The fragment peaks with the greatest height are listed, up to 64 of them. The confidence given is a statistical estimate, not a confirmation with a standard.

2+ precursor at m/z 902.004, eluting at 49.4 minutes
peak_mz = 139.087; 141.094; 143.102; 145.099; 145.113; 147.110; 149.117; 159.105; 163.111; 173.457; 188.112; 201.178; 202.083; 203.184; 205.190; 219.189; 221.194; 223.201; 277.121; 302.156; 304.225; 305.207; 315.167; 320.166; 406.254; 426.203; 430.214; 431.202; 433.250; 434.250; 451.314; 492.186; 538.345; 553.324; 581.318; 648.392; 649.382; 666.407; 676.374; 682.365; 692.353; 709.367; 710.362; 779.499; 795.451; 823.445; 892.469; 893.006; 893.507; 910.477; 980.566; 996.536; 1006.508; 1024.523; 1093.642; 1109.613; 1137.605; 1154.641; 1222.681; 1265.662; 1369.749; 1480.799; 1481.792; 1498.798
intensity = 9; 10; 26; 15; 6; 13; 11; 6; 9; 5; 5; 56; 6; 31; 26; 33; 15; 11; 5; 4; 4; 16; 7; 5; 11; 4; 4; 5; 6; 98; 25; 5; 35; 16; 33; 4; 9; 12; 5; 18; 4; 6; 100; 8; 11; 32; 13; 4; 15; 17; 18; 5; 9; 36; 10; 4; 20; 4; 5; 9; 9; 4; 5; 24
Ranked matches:
- [+304.2054]-EFEISNLQSK[+304.2054]	0.50
- [+304.2054]-EFELSNLQSK[+304.2054]	0.50
The I/L forms fit the peaks equally well.
Interpreted peaks (first sequence):
ion	m/z
int. SN	202.083
int. ISN	315.167
a1	406.254
b1	434.250
y1	451.314
y2	538.345
a2	553.324
b2	581.318
y3-H2O	648.392
y3-NH3	649.382
y3	666.407
y9-H2O²⁺	676.374
a3	682.365
b3-H2O	692.353
b3	710.362
y4	779.499
a4	795.451
b4	823.445
b5-H2O	892.469
prec-H2O²⁺	893.006
prec-NH3²⁺	893.507
b5	910.477
y6	980.566
b6-H2O	1006.508
b6	1024.523
y7	1093.642
a7	1109.613
b7	1137.605
y8	1222.681
b8	1265.662
y9	1369.749

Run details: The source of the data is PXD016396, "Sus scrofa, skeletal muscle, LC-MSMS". Species: Sus scrofa domesticus. Muscle lysed in SDS/urea buffer with PMSF, reduced with TCEP, alkylated with iodoacetamide, trypsin digested, iTRAQ 8-plex labelled, pooled and fractionated; nano-LC-MS/MS on an Orbitrap instrument. Recorded for this sample: run type: fraction series; strain: Duroc x Landrace x Large White crossbred; material: longissimus dorsi skeletal muscle; multiplexed diets: control (1.31% lysine), lysine deficiency (0.83% lysine), lysine rescue, pooled reference; fraction: 12. Proteins were proteolysed with trypsin. Note that the data were acquired on Orbitrap Fusion with HCD fragmentation.